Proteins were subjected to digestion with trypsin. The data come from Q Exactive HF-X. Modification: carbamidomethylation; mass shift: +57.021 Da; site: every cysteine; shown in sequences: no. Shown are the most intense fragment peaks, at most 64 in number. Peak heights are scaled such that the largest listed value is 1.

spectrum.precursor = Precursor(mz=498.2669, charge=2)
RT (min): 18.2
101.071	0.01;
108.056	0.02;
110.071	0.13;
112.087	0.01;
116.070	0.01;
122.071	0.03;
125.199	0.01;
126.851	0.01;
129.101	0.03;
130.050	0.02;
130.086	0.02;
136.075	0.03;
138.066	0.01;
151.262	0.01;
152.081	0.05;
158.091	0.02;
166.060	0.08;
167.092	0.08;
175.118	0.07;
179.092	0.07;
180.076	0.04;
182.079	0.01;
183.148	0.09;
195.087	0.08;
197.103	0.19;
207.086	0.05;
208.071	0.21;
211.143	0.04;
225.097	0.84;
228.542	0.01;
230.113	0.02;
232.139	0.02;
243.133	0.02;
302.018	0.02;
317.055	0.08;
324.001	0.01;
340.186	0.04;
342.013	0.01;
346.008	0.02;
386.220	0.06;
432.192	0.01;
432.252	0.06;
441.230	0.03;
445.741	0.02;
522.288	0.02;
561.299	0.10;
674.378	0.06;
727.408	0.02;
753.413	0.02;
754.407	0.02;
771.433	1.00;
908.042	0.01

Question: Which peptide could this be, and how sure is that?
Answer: SHPIETVGR [near certain, 99%]

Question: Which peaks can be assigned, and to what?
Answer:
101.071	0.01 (unassigned);
108.056	0.02 (unassigned);
110.071	0.13 (imm. H);
112.087	0.01 (imm. R-NH3);
116.070	0.01 (unassigned);
122.071	0.03 (unassigned);
125.199	0.01 (unassigned);
126.851	0.01 (unassigned);
129.101	0.03 (unassigned);
130.050	0.02 (unassigned);
130.086	0.02 (unassigned);
136.075	0.03 (unassigned);
138.066	0.01 (unassigned);
151.262	0.01 (unassigned);
152.081	0.05 (unassigned);
158.091	0.02 (y1-NH3+);
166.060	0.08 (unassigned);
167.092	0.08 (unassigned);
175.118	0.07 (y1+);
179.092	0.07 (unassigned);
180.076	0.04 (unassigned);
182.079	0.01 (unassigned);
183.148	0.09 (int(PI-CO));
195.087	0.08 (unassigned);
197.103	0.19 (a2+);
207.086	0.05 (b2-H2O+);
208.071	0.21 (unassigned);
211.143	0.04 (int(PI));
225.097	0.84 (b2+);
228.542	0.01 (unassigned);
230.113	0.02 (unassigned);
232.139	0.02 (y2+);
243.133	0.02 (int(IE));
302.018	0.02 (unassigned);
317.055	0.08 (unassigned);
324.001	0.01 (unassigned);
340.186	0.04 (int(PIE));
342.013	0.01 (unassigned);
346.008	0.02 (unassigned);
386.220	0.06 (y7++);
432.192	0.01 (unassigned);
432.252	0.06 (y4+);
441.230	0.03 (int(PIET));
445.741	0.02 (y8-H2O++);
522.288	0.02 (unassigned);
561.299	0.10 (y5+);
674.378	0.06 (y6+);
727.408	0.02 (unassigned);
753.413	0.02 (unassigned);
754.407	0.02 (y7-NH3+);
771.433	1.00 (y7+);
908.042	0.01 (unassigned)

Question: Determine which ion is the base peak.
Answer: The peak at m/z 771.433 is assigned to y7+, which represents the last 7 residues (PIETVGR), charge 1+.

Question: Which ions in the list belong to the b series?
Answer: b2.

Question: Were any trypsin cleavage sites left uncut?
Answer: No.

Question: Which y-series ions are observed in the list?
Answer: y1, y2, y4, y5, y6 and y7.